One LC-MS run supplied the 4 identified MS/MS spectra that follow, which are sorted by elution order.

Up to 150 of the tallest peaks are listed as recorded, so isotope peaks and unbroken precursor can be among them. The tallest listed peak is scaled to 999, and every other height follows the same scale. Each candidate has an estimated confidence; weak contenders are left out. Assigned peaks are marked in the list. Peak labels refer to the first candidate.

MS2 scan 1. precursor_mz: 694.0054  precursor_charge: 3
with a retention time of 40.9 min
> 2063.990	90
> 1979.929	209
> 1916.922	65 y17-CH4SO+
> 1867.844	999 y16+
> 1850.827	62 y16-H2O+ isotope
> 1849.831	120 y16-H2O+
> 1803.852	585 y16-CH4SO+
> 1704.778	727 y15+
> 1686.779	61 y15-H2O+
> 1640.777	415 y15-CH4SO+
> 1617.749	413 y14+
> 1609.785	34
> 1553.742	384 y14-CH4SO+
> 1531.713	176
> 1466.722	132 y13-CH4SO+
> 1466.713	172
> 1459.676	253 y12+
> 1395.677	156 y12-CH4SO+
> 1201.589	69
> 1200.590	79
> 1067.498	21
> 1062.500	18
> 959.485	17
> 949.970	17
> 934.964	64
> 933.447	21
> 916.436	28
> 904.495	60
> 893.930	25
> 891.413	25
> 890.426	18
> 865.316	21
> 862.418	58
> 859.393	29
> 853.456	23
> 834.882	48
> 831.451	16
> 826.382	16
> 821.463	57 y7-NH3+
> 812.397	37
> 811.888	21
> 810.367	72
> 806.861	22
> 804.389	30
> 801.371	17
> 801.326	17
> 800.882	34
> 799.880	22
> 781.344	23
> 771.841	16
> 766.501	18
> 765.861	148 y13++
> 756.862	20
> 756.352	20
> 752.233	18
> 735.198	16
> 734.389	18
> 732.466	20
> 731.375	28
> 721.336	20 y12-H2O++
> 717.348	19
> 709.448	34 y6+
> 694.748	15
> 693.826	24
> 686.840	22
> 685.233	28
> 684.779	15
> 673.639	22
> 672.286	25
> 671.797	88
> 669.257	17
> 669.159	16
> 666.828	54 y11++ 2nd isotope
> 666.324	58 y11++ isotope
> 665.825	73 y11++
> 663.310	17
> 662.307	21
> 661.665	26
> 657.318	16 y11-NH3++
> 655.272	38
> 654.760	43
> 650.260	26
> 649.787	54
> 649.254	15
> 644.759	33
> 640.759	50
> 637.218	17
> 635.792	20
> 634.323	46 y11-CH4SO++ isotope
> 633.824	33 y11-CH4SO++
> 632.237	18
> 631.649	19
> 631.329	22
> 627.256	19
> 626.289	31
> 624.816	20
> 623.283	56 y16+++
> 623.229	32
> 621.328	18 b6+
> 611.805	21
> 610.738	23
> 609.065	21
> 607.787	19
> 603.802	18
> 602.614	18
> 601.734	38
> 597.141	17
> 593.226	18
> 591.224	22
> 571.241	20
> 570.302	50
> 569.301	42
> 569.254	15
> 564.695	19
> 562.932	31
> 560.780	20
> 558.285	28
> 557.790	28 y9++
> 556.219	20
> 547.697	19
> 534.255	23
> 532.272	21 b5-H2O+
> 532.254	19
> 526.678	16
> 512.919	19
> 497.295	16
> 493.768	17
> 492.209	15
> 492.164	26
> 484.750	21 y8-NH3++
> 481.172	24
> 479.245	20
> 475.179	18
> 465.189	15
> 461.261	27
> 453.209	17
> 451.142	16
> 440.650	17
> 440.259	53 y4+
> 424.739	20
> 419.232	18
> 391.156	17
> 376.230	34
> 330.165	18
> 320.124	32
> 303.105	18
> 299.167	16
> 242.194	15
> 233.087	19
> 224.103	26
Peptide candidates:
#1 VLYSSAEESEM(+15.99)ELRPAPR (0.99)
Chemical formula: C88H142N24O32S
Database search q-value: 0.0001
Order not fixed by the main ion series: V1-L2, E8-S9, E10-E12, L13-R14, P15-R18

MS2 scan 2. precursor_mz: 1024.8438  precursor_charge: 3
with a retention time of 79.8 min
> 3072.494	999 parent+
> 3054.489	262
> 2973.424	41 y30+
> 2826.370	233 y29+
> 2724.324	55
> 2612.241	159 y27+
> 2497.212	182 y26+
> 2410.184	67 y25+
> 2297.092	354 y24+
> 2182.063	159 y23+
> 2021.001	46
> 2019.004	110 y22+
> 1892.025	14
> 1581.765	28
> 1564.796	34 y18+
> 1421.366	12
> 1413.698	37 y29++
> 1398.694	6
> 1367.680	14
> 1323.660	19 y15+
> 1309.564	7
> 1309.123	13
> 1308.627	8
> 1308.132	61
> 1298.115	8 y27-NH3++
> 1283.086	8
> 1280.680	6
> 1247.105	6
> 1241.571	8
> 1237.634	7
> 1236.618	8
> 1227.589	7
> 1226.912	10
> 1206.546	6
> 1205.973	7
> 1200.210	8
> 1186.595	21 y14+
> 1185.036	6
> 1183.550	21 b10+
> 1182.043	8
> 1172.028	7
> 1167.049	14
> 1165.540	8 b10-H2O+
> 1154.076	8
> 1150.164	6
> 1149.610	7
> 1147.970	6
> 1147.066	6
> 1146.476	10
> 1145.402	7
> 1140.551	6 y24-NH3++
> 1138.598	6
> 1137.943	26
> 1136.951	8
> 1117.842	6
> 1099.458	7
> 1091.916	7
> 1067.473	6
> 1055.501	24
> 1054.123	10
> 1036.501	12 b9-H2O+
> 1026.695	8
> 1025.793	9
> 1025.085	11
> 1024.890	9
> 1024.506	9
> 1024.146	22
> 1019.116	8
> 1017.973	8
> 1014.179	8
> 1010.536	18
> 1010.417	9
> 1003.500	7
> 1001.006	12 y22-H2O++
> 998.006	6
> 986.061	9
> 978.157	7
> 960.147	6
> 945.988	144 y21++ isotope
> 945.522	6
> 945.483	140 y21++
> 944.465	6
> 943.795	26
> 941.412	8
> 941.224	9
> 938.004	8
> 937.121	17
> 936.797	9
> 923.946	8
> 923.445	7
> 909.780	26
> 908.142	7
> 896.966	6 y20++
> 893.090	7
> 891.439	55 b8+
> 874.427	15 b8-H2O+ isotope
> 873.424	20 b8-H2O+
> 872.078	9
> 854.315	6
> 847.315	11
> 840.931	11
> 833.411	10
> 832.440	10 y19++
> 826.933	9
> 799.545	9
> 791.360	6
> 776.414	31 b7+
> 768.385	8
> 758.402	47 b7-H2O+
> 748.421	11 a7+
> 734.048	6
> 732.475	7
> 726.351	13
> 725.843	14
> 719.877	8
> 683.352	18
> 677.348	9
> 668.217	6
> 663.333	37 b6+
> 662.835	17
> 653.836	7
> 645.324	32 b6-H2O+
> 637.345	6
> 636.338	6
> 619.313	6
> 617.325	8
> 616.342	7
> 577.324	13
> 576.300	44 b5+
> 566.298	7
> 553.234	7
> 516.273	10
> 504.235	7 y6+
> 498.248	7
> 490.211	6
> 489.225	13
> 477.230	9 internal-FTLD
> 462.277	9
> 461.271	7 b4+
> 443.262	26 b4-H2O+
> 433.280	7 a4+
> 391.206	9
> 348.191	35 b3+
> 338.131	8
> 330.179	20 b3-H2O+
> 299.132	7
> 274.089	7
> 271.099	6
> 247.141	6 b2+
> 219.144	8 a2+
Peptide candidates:
#1 VFTLDSLDYEPEVGAIHPGGTTAVVGGADGK (0.90)
Chemical formula: C136H210N34O47
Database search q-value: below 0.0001
Order not fixed by the main ion series: G14-I16, P18-V25, G26-K31

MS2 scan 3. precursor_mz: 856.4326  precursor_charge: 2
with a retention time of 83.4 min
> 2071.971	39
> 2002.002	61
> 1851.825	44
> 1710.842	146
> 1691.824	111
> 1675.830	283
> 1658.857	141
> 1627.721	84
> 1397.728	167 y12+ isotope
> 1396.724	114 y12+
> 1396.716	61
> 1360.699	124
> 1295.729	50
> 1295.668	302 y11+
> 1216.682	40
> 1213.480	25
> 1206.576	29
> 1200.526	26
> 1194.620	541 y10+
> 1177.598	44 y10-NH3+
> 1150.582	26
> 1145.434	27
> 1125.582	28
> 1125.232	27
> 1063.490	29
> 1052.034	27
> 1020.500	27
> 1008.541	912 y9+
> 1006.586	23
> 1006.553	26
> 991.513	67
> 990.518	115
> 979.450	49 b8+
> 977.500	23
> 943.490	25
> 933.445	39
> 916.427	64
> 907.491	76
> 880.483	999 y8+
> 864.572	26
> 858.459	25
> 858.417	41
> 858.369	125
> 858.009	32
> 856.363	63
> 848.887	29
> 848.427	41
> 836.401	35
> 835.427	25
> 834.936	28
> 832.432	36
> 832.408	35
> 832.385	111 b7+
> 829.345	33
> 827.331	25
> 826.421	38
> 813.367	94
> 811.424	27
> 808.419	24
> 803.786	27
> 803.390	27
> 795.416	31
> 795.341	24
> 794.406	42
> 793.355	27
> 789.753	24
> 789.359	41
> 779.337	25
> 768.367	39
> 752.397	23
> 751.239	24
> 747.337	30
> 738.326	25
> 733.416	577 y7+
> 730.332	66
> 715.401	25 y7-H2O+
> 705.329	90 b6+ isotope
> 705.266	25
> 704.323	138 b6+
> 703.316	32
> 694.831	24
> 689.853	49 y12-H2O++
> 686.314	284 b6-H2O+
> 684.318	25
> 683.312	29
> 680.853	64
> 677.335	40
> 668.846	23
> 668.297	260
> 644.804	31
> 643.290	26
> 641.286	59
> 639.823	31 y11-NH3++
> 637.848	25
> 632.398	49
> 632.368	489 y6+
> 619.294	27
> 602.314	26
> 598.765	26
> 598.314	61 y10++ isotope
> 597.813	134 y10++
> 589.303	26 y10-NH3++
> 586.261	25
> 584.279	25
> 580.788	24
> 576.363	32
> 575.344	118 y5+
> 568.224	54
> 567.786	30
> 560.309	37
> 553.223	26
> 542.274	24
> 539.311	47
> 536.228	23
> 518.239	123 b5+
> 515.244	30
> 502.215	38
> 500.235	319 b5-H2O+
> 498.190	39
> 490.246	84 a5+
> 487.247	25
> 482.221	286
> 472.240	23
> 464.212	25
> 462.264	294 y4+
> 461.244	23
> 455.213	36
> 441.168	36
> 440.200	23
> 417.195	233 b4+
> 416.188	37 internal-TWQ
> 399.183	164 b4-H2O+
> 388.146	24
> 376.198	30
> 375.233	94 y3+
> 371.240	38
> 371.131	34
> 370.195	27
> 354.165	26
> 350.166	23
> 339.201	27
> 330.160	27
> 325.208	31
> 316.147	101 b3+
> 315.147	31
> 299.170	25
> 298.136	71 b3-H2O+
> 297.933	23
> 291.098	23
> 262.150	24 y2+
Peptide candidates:
#1 DSITTWQFTGISLSR (0.99)
Chemical formula: C76H118N20O25
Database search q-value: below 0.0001
Order not fixed by the main ion series: D1-I3, S14-R15

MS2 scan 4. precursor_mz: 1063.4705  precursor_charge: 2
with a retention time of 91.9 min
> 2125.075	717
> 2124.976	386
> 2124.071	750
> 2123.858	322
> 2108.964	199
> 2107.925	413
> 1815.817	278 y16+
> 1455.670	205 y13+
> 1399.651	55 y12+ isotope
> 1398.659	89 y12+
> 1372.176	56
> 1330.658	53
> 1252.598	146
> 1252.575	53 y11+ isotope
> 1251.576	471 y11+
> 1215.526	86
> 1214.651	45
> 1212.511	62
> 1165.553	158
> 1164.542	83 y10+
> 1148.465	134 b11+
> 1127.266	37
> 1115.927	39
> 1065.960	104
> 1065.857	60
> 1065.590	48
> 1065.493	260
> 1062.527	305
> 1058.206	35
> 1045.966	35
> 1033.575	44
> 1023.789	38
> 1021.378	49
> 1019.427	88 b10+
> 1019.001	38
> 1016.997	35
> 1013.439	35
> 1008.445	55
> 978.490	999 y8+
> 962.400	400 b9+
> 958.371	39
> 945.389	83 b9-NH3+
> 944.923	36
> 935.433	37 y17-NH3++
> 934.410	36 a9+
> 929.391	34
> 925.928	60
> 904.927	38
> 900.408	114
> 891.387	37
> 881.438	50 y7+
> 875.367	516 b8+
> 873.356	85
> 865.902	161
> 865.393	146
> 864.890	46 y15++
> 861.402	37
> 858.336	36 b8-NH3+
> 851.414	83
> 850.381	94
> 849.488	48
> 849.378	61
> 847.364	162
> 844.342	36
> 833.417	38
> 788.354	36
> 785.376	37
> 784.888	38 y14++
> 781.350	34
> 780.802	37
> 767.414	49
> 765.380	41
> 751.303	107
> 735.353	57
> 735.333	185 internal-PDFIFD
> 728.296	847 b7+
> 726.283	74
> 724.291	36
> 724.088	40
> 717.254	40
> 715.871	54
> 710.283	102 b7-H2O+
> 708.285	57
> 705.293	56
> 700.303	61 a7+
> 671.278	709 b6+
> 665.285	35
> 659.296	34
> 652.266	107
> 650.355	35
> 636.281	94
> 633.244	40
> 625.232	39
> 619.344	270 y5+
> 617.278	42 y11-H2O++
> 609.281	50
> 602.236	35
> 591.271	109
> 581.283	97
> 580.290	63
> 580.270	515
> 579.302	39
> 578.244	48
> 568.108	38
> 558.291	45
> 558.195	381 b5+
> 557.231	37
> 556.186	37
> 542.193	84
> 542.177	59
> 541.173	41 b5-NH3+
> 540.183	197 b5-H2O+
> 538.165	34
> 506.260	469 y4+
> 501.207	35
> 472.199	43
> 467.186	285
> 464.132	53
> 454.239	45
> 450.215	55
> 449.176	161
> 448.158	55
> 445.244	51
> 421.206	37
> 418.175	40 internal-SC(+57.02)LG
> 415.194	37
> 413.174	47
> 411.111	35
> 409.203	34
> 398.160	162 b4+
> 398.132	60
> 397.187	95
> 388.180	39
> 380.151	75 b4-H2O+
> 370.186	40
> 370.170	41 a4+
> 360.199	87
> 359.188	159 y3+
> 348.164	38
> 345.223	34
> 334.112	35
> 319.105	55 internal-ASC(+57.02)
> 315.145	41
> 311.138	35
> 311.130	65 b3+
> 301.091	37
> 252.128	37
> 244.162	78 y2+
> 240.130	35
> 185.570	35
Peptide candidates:
#1 (-17.03)-QQASC(+57.02)LGFSGEPDFIFDPK (0.99)
Chemical formula: C96H136N22O31S
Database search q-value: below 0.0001
Order not fixed by the main ion series: Q1-A3, D13-F14, P18-K19

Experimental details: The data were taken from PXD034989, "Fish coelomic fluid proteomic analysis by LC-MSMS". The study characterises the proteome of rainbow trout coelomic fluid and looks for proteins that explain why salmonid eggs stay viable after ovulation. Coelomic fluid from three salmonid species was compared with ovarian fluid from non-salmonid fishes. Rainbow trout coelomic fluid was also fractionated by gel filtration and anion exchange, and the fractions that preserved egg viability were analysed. The digesting enzyme was trypsin. Tandem mass spectra were obtained on timsTOF Pro.